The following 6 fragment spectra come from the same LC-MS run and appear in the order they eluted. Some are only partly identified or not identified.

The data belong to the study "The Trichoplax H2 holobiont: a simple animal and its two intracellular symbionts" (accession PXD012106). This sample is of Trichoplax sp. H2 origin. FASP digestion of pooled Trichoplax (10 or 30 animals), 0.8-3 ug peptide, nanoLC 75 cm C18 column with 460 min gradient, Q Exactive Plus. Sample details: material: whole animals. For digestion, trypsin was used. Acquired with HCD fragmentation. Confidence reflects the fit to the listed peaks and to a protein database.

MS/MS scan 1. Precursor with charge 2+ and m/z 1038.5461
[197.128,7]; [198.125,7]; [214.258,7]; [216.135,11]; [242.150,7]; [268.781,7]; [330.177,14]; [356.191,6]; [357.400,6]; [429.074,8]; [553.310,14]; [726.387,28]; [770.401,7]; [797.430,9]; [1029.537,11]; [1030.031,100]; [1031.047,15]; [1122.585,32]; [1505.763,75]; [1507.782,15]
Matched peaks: int. PV (197.128) | int. SK-H2O (198.125) | int. SK (216.135) | b2 (242.150) | int. NSK (330.177) | b3 (356.191) | b5-H2O (553.310) | y7 (726.387) | y8 (797.430) | prec-H2O++ (1029.537) | prec-NH3++ (1030.031) | y11 (1122.585) | y15 (1505.763)
Suggested sequence: QINSKPATNPVEAPQPATGR
How sure: 90%
Mods: none | Monoisotopic mass: 2075.0760 Da | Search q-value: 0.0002 | Precursor neutral mass: 2075.078 Da

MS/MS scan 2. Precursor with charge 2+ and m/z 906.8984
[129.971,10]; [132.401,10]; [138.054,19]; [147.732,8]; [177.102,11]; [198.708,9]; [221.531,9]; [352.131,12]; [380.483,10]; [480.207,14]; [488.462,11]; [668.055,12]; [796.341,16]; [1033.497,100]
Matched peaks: a2 (177.102) | b3 (352.131) | y14-NH3++ (796.341) | y9 (1033.497)
Suggested sequence: GFM(ox)GNEQPSQDQTMVK
How sure: 60%
Precursor neutral mass: 1811.782 Da

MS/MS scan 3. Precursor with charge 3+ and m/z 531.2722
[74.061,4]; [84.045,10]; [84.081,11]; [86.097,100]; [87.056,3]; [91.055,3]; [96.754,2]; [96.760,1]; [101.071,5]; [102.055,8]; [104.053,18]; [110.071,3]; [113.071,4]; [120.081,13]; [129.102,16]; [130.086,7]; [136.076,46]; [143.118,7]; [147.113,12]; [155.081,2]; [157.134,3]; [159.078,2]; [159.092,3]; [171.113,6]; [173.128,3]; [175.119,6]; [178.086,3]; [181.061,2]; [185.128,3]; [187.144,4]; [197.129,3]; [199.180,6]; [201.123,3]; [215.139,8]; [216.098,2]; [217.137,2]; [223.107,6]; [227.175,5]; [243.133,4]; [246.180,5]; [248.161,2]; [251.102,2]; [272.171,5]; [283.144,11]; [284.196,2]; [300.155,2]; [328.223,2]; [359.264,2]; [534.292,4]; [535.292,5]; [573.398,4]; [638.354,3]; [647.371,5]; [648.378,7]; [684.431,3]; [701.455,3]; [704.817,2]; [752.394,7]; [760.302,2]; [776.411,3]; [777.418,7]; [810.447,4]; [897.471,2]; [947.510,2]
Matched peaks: y1++ (74.061) | immonium E-H2O (84.045) | immonium K-NH3 (84.081) | immonium L/I (86.097) | immonium Q (101.071) | immonium E (102.055) | immonium M (104.053) | y1-H2O (129.102) | y1-NH3 (130.086) | y1 (147.113) | y2 (246.180) | int. TLL (328.223) | y3 (359.264) | y5 (573.398) | y6-NH3 (684.431) | y6 (701.455) | b8 (760.302)
Suggested sequence: GSDKDAEGMQTLLVK
How sure: 90%
Mods: none | Monoisotopic mass: 1590.7923 Da | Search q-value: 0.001 | Precursor neutral mass: 1590.795 Da

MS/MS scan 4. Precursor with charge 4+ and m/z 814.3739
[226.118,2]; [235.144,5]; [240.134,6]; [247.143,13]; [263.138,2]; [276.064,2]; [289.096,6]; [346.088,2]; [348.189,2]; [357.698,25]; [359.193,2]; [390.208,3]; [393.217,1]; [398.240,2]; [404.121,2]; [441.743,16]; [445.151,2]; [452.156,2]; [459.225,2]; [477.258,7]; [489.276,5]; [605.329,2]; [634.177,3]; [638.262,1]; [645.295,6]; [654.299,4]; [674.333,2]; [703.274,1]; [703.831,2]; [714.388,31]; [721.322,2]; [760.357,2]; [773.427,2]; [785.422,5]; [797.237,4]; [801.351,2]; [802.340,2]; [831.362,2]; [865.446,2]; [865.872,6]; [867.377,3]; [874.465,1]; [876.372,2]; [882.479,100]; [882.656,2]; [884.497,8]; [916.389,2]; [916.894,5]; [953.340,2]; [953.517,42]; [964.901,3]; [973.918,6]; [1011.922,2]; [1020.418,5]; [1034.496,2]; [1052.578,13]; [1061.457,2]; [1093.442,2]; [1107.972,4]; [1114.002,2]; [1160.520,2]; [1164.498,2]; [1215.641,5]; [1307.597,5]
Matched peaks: int. PQ (226.118) | int. YV-CO (235.144) | int. APA (240.134) | b2 (247.143) | int. YV (263.138) | int. DC(cam) (276.064) | int. C(cam)Q (289.096) | int. DDD (346.088) | b3 (348.189) | y6++ (357.698) | int. TEK (359.193) | y3 (390.208) | y7++ (393.217) | int. KPAT (398.240) | int. DC(cam)Q (404.121) | y8++ (441.743) | int. C(cam)QY (452.156) | b4-H2O (459.225) | y9++ (477.258) | y4 (489.276) | b5 (605.329) | b12-H2O++ (645.295) | b12++ (654.299) | b13++ (703.831) | y6 (714.388) | y7 (785.422) | y8-NH3 (865.446) | b8 (874.465) | b16++ (876.372) | y8 (882.479) | y16-NH3++ (916.389) | y9 (953.517) | b18++ (1020.418) | b9 (1034.496) | y10 (1052.578) | b19-NH3++ (1093.442) | y11 (1215.641) | b12 (1307.597)
Suggested sequence: VFTEKPATC(cam)SGEVDDDC(cam)QYVAPAPQVQSR
How sure: 99%
Mods: carbamidomethylation on C9 and carbamidomethylation on C17 | Monoisotopic mass: 3253.4656 Da | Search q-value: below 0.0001 | Precursor neutral mass: 3253.466 Da

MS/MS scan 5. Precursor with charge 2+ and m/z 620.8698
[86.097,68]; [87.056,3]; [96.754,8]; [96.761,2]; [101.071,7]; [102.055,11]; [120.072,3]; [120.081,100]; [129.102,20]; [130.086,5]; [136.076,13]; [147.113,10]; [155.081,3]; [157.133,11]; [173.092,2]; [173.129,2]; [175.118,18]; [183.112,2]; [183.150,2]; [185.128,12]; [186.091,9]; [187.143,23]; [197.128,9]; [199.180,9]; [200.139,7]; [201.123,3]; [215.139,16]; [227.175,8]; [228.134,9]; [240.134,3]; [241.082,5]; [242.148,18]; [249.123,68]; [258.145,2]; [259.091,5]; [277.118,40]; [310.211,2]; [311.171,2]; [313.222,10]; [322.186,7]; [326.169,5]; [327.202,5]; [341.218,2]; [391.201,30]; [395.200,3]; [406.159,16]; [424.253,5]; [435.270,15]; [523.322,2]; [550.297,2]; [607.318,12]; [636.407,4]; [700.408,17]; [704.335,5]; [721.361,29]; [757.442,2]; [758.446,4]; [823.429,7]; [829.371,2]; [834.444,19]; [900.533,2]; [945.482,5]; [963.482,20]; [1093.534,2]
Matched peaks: immonium L/I (86.097) | y1-H2O (129.102) | y1-NH3 (130.086) | y1 (147.113) | a2 (157.133) | b2 (185.128) | int. AGV (228.134) | int. GVT-H2O (240.134) | b3 (242.148) | int. GVT (258.145) | y2-NH3 (277.118) | int. VPL (310.211) | a4 (313.222) | y3-CH4SO (327.202) | b4 (341.218) | y3 (391.201) | b5-H2O (424.253) | b6-H2O (523.322) | y6-CH4SO (636.407) | y6 (700.408) | y8 (900.533)
Suggested sequence: LAGVTVPLVPM(ox)K
How sure: 99%
Mods: oxidation on M11 | Monoisotopic mass: 1239.7261 Da | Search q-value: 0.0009 | Precursor neutral mass: 1239.725 Da
Apparently also in the isolation window: FEELNGDLFR/2 at m/z 620.30, with y1 (175.118) | y2 (322.186) | b3 (406.159) | y3 (435.270) | y4 (550.297) | y5 (607.318) | y6 (721.361) | y7 (834.444) | y8 (963.482)

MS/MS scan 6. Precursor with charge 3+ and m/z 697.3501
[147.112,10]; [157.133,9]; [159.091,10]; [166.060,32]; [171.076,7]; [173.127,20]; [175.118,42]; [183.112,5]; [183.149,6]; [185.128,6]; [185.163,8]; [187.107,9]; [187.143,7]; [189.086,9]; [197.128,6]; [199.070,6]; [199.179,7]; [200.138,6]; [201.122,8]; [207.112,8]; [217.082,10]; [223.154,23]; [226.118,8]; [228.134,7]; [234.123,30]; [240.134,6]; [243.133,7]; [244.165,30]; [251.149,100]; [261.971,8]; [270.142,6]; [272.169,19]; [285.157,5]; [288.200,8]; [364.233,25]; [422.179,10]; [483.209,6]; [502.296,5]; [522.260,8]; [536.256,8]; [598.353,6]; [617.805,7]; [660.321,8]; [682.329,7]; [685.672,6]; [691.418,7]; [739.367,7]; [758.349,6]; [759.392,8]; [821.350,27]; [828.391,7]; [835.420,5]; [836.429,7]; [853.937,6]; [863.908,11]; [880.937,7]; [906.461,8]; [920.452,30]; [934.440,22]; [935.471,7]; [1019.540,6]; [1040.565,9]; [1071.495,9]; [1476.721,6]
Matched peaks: y1 (175.118) | int. NI-CO (200.138) | a2 (223.154) | int. NI (228.134) | b2 (251.149) | int. LGN (285.157) | b3 (364.233) | y3 (422.179) | y9++ (536.256) | y7 (821.350) | y15++ (863.908) | y16++ (920.452) | y8 (934.440) | b9 (1019.540) | y9 (1071.495)
Suggested sequence: IHLGLQEEVHLGNIDSC(cam)R
How sure: 90%
Mods: carbamidomethylation on C17 | Monoisotopic mass: 2089.0375 Da | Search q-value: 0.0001 | Precursor neutral mass: 2089.028 Da